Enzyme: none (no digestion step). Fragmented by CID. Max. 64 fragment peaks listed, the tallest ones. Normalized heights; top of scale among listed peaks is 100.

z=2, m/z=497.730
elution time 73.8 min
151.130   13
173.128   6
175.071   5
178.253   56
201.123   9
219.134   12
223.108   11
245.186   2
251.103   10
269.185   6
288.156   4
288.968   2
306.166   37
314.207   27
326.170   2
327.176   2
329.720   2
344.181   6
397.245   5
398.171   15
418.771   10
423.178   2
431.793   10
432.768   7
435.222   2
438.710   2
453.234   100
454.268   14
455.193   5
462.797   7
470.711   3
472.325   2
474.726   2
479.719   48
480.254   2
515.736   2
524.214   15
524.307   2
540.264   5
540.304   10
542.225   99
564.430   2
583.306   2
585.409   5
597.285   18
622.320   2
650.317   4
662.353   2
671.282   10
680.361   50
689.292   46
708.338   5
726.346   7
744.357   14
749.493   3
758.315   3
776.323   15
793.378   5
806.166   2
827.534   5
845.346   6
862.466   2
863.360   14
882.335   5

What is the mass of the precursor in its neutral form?
It comes to 993.445 Da, via (m/z − 1.00728) × 2.

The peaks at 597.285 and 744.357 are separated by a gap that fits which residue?
The step is 147.072; phenylalanine (F) has residue mass 147.068 and matches it.

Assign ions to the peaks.
m/z 219.134: y2 +SL
m/z 306.166: y3 +S
m/z 453.234: y4 +F
m/z 540.264: y5 +S
m/z 597.285: y6 +G
m/z 744.357: y7 +F
m/z 251.103: b2 +SY
m/z 398.171: b3 +F
m/z 455.193: b4 +G
m/z 542.225: b5 +S
m/z 689.292: b6 +F
m/z 776.323: b7 +S
m/z 863.360: b8 +S
m/z 201.123: y2-H2O
m/z 288.156: y3-H2O
m/z 435.222: y4-H2O
m/z 726.346: y7-H2O
m/z 524.214: b5-H2O
m/z 671.282: b6-H2O
m/z 758.315: b7-H2O
m/z 845.346: b8-H2O
m/z 223.108: a2
m/z 175.071: int(SS)

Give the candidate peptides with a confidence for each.
SYFGSFSSL - 0.99
Apparently also in the isolation window: SLLPEGPPAI/2 at m/z 497.28, with b3 314.207, y4 397.245, y5 454.268, b5 540.304, y6 583.306, y7 680.361, b9 862.466